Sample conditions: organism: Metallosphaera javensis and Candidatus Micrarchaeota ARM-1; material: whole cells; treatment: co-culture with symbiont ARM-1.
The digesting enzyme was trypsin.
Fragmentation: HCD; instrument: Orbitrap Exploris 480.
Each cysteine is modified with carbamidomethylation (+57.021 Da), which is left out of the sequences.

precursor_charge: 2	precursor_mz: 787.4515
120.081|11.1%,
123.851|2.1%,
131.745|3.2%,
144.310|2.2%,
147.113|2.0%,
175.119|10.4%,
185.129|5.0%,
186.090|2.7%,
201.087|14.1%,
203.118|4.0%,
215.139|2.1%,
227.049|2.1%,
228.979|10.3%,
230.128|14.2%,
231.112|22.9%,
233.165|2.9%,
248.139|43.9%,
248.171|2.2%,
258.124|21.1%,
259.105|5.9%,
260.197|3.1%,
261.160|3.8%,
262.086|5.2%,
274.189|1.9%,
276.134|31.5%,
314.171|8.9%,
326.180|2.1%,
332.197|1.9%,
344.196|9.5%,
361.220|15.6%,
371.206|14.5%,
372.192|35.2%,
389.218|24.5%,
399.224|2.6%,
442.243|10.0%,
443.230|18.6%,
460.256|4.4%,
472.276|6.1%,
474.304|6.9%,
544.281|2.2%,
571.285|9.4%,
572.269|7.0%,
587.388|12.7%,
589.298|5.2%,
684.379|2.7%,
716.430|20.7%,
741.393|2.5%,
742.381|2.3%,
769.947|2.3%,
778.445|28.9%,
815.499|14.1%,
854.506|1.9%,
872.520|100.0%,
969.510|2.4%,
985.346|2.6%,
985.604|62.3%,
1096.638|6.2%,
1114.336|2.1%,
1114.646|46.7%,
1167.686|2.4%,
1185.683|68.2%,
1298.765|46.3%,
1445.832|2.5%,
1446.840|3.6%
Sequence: QFLAELGVELISVR
Probability correct: 99%
Calculated mass: 1572.8875 Da; Precursor error: +0.6 ppm; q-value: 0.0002; Order not fixed by the main ion series: none
Assignments:
120.081	imm(F)
175.119	y1
185.129	int(LA)
201.087	int(AE)
233.165	int(FL-CO)
248.139	a2
258.124	b2-H2O
259.105	b2-NH3
261.160	int(FL)
274.189	y2
276.134	b2
314.171	int(LAE)
332.197	int(FLA)
344.196	y3-NH3
361.220	y3
371.206	b3-H2O
372.192	b3-NH3
389.218	b3
399.224	int(ELGV)
442.243	b4-H2O
443.230	b4-NH3
460.256	b4
474.304	y4
571.285	b5-H2O
572.269	b5-NH3
587.388	y5
589.298	b5
716.430	y6
741.393	b7-H2O
742.381	b7-NH3
778.445	p-H2O++
815.499	y7
854.506	y8-H2O
872.520	y8
969.510	b9-H2O
985.604	y9
1096.638	y10-H2O
1114.646	y10
1185.683	y11
1298.765	y12
1445.832	y13
1446.840	y13 13C